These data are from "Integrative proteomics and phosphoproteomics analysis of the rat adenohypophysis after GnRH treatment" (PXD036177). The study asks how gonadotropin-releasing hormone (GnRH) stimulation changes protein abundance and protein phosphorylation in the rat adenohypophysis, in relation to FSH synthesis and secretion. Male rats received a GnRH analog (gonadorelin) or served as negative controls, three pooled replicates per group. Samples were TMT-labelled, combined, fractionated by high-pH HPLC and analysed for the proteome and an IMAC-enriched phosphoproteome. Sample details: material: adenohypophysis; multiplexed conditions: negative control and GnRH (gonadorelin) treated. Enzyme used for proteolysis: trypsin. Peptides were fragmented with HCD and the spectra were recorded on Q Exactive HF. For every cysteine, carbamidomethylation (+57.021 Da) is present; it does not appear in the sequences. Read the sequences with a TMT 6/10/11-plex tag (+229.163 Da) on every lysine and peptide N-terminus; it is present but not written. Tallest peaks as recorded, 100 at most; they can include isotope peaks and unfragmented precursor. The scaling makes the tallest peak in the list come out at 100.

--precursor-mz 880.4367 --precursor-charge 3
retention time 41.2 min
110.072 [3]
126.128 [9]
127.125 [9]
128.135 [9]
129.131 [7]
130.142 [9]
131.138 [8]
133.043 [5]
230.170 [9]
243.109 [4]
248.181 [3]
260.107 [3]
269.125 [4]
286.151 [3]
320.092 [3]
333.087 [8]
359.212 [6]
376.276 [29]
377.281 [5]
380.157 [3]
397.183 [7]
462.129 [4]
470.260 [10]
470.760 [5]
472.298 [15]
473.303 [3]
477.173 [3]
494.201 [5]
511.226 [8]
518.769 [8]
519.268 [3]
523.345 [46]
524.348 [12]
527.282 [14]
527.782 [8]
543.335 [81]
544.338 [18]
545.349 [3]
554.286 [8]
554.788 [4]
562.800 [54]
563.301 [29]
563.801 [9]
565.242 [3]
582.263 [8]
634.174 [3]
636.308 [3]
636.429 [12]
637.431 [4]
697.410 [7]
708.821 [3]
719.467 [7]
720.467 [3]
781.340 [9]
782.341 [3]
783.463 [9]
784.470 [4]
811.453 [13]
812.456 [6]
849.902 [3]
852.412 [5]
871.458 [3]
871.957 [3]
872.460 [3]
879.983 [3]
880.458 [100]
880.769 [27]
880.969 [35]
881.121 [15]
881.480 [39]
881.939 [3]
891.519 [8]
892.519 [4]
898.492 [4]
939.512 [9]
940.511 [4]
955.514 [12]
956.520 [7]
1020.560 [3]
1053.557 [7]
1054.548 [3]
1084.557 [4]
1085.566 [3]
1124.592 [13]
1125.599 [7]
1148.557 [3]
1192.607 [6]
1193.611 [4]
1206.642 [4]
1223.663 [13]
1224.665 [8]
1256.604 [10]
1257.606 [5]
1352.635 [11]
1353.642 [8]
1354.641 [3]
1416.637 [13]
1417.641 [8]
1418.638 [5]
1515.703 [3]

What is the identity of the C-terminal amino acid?
K, lysine.

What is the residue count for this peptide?
It contains 20 residues.

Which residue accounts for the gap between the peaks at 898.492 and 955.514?
Gap 57.022: glycine (G), residue mass 57.021.

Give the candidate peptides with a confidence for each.
EIAPGNQNAVCGDEGDM[Oxidation]IFK
Estimated confidence: secure, 99%
Lower-ranked matches: none

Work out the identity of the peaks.
543.335 (b3), 523.345 (y2), 376.276 (y1), 544.338 (b3 M+1), 472.298 (b2), 1223.663 (b10), 811.453 (b6), 1416.637 (y10), 1124.592 (b9), 955.514 (y6), 636.429 (y3), 524.348 (y2 M+1), 1352.635 (y10-CH4SO), 1256.604 (y9), 126.128 (tag reporter), 939.512 (b7), 783.463 (y4), 130.142 (tag reporter), 127.125 (tag reporter), 128.135 (tag reporter), 230.170 (whole tag), 1417.641 (y10 M+1), 891.519 (y6-CH4SO), 333.087 (internal CGD), 131.138 (tag reporter), 582.263 (internal PGNQNA), 1224.665 (b10 M+1), 511.226 (internal PGNQN), 1353.642 (y10-CH4SO M+1), 1125.599 (b9 M+1), 129.131 (tag reporter), 956.520 (y6 M+1), 1053.557 (b8), 697.410 (b5), 397.183 (internal PGNQ), 719.467 (y4-CH4SO), 1192.607 (y9-CH4SO), 359.212 (b1), 812.456 (b6 M+1), 1257.606 (y9 M+1), 133.043 (imm C(cam)), 1418.638 (y10 M+2), 377.281 (y1 M+1), 637.431 (y3 M+1), 269.125 (internal PGN), 892.519 (y6-CH4SO M+1), 1084.557 (y7), 898.492 (y5), 243.109 (internal NQ), 940.511 (b7 M+1), 1193.611 (y9-CH4SO M+1), 462.129 (internal CGDE), 1206.642 (b10-NH3), 784.470 (y4 M+1), 1020.560 (y7-CH4SO), 1085.566 (y7 M+1), 708.821 (y10++), 1515.703 (y11), 473.303 (b2 M+1), 720.467 (y4-CH4SO M+1), 1354.641 (y10-CH4SO M+2), 320.092 (internal GDM[Oxidation]), 260.107 (internal VC)

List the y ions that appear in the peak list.
y1, y2, y3, y4, y5, y6, y7, y9, y10 and y11.

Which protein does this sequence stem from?
Synaptotagmin-like protein 4 (Sytl4, Q8VHQ7), residues 240 to 259.

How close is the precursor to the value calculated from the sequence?
The m/z calculates to 880.4330, so the error is +4.2 ppm.